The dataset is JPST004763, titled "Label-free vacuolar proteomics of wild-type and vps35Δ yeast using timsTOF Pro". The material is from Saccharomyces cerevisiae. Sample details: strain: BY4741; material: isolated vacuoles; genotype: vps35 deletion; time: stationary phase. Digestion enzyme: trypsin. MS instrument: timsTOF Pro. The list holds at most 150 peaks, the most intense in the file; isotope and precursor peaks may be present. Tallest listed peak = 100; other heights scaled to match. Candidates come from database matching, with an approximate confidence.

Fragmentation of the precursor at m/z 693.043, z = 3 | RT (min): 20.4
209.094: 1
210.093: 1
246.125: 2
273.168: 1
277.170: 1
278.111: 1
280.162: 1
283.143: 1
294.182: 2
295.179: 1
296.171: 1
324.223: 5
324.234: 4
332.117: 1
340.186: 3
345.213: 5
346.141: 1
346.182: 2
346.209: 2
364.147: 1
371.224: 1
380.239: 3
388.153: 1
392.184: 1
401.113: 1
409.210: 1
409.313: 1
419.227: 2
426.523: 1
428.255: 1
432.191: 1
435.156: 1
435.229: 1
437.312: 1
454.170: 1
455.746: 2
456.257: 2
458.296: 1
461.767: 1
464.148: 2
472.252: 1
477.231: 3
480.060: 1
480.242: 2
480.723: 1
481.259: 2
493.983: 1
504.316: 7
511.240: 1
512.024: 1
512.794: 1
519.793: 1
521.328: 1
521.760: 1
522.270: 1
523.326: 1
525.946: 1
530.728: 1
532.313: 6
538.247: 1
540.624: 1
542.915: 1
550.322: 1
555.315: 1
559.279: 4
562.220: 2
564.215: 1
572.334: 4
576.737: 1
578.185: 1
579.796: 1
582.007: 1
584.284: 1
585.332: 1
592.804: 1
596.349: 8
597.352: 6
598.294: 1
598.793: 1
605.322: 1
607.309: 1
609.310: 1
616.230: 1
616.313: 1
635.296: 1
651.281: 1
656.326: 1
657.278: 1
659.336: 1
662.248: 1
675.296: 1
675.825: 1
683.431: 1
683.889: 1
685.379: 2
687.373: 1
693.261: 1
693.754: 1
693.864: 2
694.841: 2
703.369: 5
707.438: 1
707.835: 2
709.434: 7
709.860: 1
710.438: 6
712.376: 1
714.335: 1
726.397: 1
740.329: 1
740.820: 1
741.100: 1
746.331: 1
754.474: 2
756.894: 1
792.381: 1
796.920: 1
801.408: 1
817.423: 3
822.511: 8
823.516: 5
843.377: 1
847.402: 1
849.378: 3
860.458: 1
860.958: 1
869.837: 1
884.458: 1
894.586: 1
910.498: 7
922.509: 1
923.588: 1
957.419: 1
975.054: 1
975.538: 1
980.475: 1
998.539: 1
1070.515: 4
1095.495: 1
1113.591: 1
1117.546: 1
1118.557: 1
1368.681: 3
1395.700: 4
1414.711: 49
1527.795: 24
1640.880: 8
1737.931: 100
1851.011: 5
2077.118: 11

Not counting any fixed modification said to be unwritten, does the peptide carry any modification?
Negative.

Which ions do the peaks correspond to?
ion	m/z
y3	345.213
y4	458.296
y6	572.334
y8	817.423
y8^2+	409.210
y9	980.475
y10	1117.546
y10^2+	559.279
y12^2+	659.336
y13	1414.711
y14	1527.795
y15	1640.880
y16	1737.931
y17	1851.011
b3	340.186
b5	550.322
y6-NH3	555.315
y16-H2O^2+	860.458
b2-H2O	209.094
b4-H2O	419.227
b5-H2O	532.313
b15-H2O^2+	801.408
precursor-NH3^3+	687.373
precursor	2077.118
internal YN	278.111
internal IPII	437.312
internal PTVHY	598.294
y16-H2O^2+ 13C	860.958
y10 13C	1118.557

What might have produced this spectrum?
1. EPIPIIPTVHYNMGGIPTK: 99%
Further peaks fit a co-eluting peptide: DTDMVLIPAGVPR (2+), giving b5 562.220, y6 596.349, b6 675.296, y7 709.434